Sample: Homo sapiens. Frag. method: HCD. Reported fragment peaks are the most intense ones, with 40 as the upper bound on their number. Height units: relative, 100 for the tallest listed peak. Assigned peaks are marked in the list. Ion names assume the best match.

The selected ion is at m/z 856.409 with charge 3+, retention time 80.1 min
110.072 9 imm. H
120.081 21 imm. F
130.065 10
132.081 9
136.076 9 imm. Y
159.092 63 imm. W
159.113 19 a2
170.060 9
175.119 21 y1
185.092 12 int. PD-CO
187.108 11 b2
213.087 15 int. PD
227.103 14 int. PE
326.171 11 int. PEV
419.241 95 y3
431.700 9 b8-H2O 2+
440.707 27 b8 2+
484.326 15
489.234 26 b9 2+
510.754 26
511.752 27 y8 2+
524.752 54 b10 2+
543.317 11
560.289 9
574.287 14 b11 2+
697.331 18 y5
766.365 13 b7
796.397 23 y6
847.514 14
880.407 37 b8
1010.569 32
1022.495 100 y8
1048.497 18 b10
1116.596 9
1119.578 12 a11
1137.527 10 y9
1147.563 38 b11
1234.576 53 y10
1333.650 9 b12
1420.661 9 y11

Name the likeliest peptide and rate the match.
SVFGTHHNPAVWPDPEVYDPFR
Match confidence: confident
Also possible: -

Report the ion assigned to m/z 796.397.
m/z 796.397: y6, the last 6 residues (VYDPFR), charge 1+.

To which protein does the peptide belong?
Cytochrome P450 4F2 (CYP4F2, P78329), residues 423 to 444; the same sequence is also encoded elsewhere (other genes: 1).

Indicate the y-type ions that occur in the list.
y1, y3, y5, y6, y8, y9, y10 and y11.